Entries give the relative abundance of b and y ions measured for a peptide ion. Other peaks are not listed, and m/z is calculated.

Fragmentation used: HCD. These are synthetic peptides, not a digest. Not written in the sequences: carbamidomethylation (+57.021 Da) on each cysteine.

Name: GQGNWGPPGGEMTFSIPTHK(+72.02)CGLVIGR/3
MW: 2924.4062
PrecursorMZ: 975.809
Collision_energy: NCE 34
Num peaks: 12
175.119 44 y1
186.087 27 b2
232.140 20 y2
243.109 6 b3
345.224 15 y3
357.152 6 b4
444.293 6 y4
543.231 16 b5
600.253 7 b6
614.398 12 y6
976.441 100 b19^2
1192.099 83 y22^2

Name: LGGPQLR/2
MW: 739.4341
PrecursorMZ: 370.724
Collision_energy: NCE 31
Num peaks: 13
171.113 18 b2
175.119 13 y1
228.134 5 b3
257.161 18 y4^2
285.672 11 y5^2
288.203 6 y2
314.182 1 y6^2
416.262 8 y3
453.246 1 b5
513.314 11 y4
566.330 1 b6
570.336 36 y5
627.357 100 y6

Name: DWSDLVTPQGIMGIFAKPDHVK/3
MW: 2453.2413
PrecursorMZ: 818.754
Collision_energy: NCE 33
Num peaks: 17
147.113 20 y1
302.114 41 b2
389.146 14 b3
504.173 17 b4
595.320 33 y5
617.257 15 b5
621.837 7 y11^2
723.415 8 y6
794.452 11 y7
819.445 100 y15^2
869.969 31 y16^2
919.503 7 y17^2
941.520 21 y8
1111.626 15 y10
1242.666 32 y11
1412.772 12 y13
1637.883 9 y15

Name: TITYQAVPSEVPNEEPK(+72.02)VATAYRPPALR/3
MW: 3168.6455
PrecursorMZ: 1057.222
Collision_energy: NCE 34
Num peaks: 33
175.119 5 y1
215.139 5 b2
288.203 1 y2
316.187 4 b3
472.277 1 y8^2
479.250 1 b4
553.346 7 y5
558.320 1 y10^2
607.309 1 b5
607.854 1 y11^2
678.346 4 b6
756.438 8 y13^2
777.414 1 b7
820.960 4 y14^2
872.510 1 y7
885.481 1 y15^2
943.547 1 y8
991.029 17 y17^2
1040.563 8 y18^2
1105.084 2 y19^2
1115.632 1 y10
1148.600 3 y20^2
1149.579 2 b21^2
1189.610 4 b11
1197.127 100 y21^2
1214.700 1 y11
1246.661 9 y22^2
1282.179 9 y23^2
1346.209 3 y24^2
1427.740 1 y25^2
1478.264 1 y26^2
1511.869 3 y13
1981.050 1 y17

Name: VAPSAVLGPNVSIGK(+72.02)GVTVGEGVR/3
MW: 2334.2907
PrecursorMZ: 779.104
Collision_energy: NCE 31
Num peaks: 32
171.113 89 b2
175.119 68 y1
268.166 18 b3
331.209 25 y3
355.198 41 b4
359.198 5 y7^2
426.235 29 b5
460.251 23 y4
517.273 55 y5
525.303 28 b6
537.301 12 y10^2
565.812 3 y11^2
616.341 28 y6
638.387 32 b7
695.409 10 b8
717.389 100 y7
816.457 41 y8
820.952 14 y16^2
873.479 91 y9
906.504 26 b10
938.531 18 b20^2
1005.573 9 b11
1073.595 22 y10
1092.605 10 b12
1118.618 1 y23^2
1130.616 97 y11
1205.689 6 b13
1243.700 11 y12
1262.710 5 b14
1330.733 8 y13
1519.848 1 b16
1819.032 1 b19

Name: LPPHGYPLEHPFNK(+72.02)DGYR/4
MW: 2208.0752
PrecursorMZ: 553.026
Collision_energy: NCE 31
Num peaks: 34
175.119 97 y1
198.106 3 y3^2
211.144 21 b2
333.174 2 b6^2
338.182 10 y2
355.677 2 y5^2
395.204 62 y3
412.698 6 y6^2
445.256 2 b4
483.237 2 y11^3
502.277 1 b5
502.764 4 b9^2
510.231 57 y4
515.588 20 y12^3
534.759 83 y8^2
569.942 1 y13^3
634.636 100 y15^3
665.341 27 b6
666.987 24 y16^3
667.810 4 y10^2
699.338 74 y17^3
710.347 9 y5
724.352 10 y11^2
762.393 20 b7
772.878 40 y12^2
824.390 14 y6
854.410 9 y13^2
882.921 19 y14^2
951.450 18 y15^2
971.458 11 y7
999.977 6 y16^2
1004.520 7 b9
1068.511 86 y8
1205.570 17 y9

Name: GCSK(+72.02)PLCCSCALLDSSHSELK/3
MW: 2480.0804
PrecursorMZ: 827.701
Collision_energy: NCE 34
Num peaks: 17
147.113 30 y1
260.197 28 y2
305.091 4 b3
389.239 6 y3
394.201 4 y7^2
451.714 8 y8^2
476.271 41 y4
505.208 4 b4
508.256 7 y9^2
613.330 22 y5
700.362 23 y6
787.394 69 y7
902.421 99 y8
988.947 45 y17^2
1015.505 100 y9
1128.589 56 y10
1199.627 39 y11

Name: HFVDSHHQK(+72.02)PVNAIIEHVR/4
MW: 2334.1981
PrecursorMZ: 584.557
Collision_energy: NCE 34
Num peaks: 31
175.119 34 y1
206.127 3 y3^2
274.187 5 y2
285.135 24 b2
327.190 6 y5^2
383.732 5 y6^2
396.856 10 b9^3
411.246 26 y3
429.207 6 b10^3
430.694 4 b7^2
494.723 9 b8^2
499.230 10 b4
523.923 8 b13^3
540.289 49 y4
586.262 5 b5
594.781 58 b9^2
599.313 3 b15^3
643.307 4 b10^2
653.373 100 y5
692.841 17 b11^2
723.321 5 b6
749.863 40 b12^2
766.457 18 y6
785.381 34 b13^2
837.494 15 y7
841.924 3 b14^2
951.537 19 y8
988.438 6 b8
1147.658 4 y10
1188.554 14 b9
1285.607 2 b10

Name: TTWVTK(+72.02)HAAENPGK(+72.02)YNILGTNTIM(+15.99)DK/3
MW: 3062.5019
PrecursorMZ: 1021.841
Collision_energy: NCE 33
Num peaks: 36
147.113 12 y1
203.103 4 b2
262.140 10 y2
312.157 3 y5^2
389.182 7 b3
409.175 39 y3
419.702 2 y7^2
488.250 4 b4
522.259 10 y4
589.298 3 b5
623.307 13 y5
656.320 3 b11^2
733.357 5 b13^2
737.350 16 y6
789.414 4 b6
833.415 15 b14^2
838.398 15 y7
876.945 11 y15^2
895.419 80 y8
914.947 4 b15^2
926.473 25 b7
971.968 3 b16^2
997.510 33 b8
998.488 9 y17^2
1008.503 79 y9
1028.510 9 b17^2
1068.547 29 b9
1069.525 11 y19^2
1121.587 20 y10
1197.590 45 b10
1235.630 20 y11
1311.633 100 b11
1398.693 24 y12
1465.707 24 b13
1655.831 4 y14
1665.823 11 b14

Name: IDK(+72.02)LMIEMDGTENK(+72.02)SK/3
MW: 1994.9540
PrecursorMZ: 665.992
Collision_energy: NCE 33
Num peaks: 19
147.113 12 y1
229.118 9 b2
234.145 20 y2
389.701 3 y6^2
429.234 100 b3
434.261 29 y3
542.318 45 b4
548.304 43 y4
660.315 6 b11^2
673.359 52 b5
677.346 41 y5
778.394 21 y6
786.443 15 b6
835.416 64 y7
915.486 10 b7
925.432 1 b15^2
950.443 70 y8
1081.483 30 y9
1210.526 9 y10

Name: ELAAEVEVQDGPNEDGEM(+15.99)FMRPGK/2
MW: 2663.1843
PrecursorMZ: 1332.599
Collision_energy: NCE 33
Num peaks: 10
243.134 90 b2
301.187 69 y3
314.171 83 b3
385.208 74 b4
457.288 41 y4
514.251 98 b5
613.319 72 b6
742.362 63 b7
1068.496 97 y9
1580.683 100 y14

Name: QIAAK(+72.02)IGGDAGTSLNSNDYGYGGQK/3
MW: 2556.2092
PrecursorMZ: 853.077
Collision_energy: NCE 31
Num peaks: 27
147.113 100 y1
195.111 4 y4^2
242.150 23 b2
275.171 7 y2
305.153 5 y6^2
313.187 24 b3
332.193 21 y3
389.214 35 y4
444.198 8 y8^2
463.751 10 b9^2
527.780 11 b11^2
544.736 4 y10^2
552.278 29 y5
578.304 9 b12^2
584.340 26 b5
609.299 27 y6
697.424 16 b6
772.362 32 y7
780.850 2 y15^2
887.389 24 y8
987.445 3 y20^2
1001.432 24 y9
1087.503 9 y21^2
1088.464 35 y10
1113.519 3 b22^2
1158.541 1 y23^2
1202.507 3 y11

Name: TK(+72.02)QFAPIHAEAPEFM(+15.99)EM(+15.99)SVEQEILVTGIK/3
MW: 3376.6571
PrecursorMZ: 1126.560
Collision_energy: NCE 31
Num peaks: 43
147.113 19 y1
302.171 100 b2
317.218 36 y3
418.266 58 y4
430.230 37 b3
517.334 41 y5
577.298 20 b4
598.309 8 b10^2
630.419 37 y6
648.335 20 b5
743.503 17 y7
746.875 2 b13^2
796.416 3 y14^2
820.409 17 b14^2
858.472 6 b7
872.545 18 y8
893.927 1 b15^2
958.448 5 b16^2
995.531 4 b8
1000.604 24 y9
1031.966 13 b17^2
1056.516 13 y18^2
1066.568 5 b9
1075.482 9 b18^2
1092.034 3 y19^2
1129.646 59 y10
1195.611 17 b10
1228.715 20 y11
1253.567 2 b21^2
1266.648 48 b11
1315.747 25 y12
1318.088 7 b22^2
1365.672 11 y24^2
1462.782 13 y13
1474.725 10 y26^2
1492.743 8 b13
1531.230 20 b26^2
1538.754 8 y27^2
1639.812 9 b14
1738.860 2 y15
1786.847 9 b15
1885.929 3 y16
1915.890 2 b16